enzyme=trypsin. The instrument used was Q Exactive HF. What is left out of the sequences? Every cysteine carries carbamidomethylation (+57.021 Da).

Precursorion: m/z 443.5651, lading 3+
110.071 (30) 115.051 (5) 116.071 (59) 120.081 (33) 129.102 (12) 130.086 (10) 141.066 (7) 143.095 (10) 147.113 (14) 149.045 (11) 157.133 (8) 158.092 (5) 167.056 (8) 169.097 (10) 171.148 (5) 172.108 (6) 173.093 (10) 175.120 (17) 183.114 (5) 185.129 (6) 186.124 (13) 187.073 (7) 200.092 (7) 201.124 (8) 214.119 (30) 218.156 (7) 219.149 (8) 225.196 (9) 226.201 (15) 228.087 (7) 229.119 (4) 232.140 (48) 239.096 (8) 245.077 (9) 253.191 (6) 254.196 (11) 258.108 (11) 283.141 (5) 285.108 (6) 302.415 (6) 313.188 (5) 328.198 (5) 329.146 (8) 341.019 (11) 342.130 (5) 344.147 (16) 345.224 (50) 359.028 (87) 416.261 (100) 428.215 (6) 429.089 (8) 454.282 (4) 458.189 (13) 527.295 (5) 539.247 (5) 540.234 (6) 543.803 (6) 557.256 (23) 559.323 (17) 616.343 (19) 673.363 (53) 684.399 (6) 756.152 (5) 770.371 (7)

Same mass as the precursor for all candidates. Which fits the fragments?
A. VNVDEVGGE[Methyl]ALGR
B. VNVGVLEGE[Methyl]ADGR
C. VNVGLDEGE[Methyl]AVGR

Choice A (VNVDEVGGE[Methyl]ALGR).

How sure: highly likely
Fragment assignments: 175.120 [y1 +R], 232.140 [y2 +G], 345.224 [y3 +L], 416.261 [y4 +A], 559.323 [y5 +E[Methyl]], 616.343 [y6 +G], 673.363 [y7 +G], 214.119 [b2 +VN], 313.188 [b3 +V], 428.215 [b4 +D], 557.256 [b5 +E], 770.371 [b8 +VGG], 158.092 [y1-NH3], 328.198 [y3-NH3], 539.247 [b5-H2O], 540.234 [b5-NH3], 186.124 [a2], 115.051 [internal GG], 157.133 [internal AL-CO], 185.129 [internal AL], 201.124 [internal EV-CO], 229.119 [internal EV], 245.077 [internal DE], 258.108 [internal GGE[Methyl]], 329.146 [internal NVD], 344.147 [internal VDE], 458.189 [internal NVDE]